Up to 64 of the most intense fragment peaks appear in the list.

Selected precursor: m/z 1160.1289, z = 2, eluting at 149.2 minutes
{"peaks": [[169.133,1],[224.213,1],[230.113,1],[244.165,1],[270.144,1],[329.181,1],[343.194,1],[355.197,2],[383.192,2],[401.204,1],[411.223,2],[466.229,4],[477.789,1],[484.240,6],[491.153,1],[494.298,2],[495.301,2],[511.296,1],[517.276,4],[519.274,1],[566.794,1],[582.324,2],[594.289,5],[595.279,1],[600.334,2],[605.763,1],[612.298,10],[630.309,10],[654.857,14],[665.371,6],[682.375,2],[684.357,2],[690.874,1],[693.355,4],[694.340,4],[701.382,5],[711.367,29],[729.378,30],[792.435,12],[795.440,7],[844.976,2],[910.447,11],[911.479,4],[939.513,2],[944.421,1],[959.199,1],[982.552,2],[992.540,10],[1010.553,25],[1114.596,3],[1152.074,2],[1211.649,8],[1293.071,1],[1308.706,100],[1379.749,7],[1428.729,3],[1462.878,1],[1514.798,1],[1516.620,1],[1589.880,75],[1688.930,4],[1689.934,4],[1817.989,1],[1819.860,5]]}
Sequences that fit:
- EGTLTQVPLAPPPPGAPPSPAPAR at M+1 (strong)
Modified residues: none; Formula: C105H168N28O31; Calculated monoisotopic mass: 2317.2430 Da; Matched intensity: 81%; Bonds covered: 9 of 23; Protein: Protein PRRC2A (PRRC2A, P48634); Species: Homo sapiens; Residues whose order the peaks leave open: E1-L4, T5-Q6, P8-L9, P13-A16, P17-S19, P20-R24
Fragment assignments: 230.11 [int(TQ)], 329.18 [int(TQV)], 383.19 [b_4-H2O], 401.20 [b_4], 484.24 [b_5-H2O], 511.30 [y_5], 517.28 [int(PPPPGA)], 612.30 [b_6-H2O], 630.31 [b_6], 654.86 [y_14 2+], 701.38 [a_7], 711.37 [b_7-H2O], 729.38 [b_7], 792.44 [y_8], 795.44 [y_17 2+], 844.98 [y_18 2+], 939.51 [b_9], 982.55 [a_10], 992.54 [b_10-H2O], 1010.55 [b_10], 1114.60 [y_12], 1211.65 [y_13], 1308.71 [y_14], 1379.75 [y_15], 1589.88 [y_17], 1688.93 [y_18], 1689.93 [y_18 iso1]

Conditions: The sample under study is from Homo sapiens. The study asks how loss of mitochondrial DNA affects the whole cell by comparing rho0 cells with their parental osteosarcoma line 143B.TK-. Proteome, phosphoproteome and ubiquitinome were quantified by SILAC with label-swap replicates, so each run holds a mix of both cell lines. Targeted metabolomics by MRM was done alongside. Sample details: material: cells; strain: 143B.TK- and its rho0 derivative (mixed); method: SILAC labelling, Q Exactive; silac mix: rho0 cells versus parental 143B.TK- cells. The proteins were cleaved with trypsin. Fragmentation: HCD.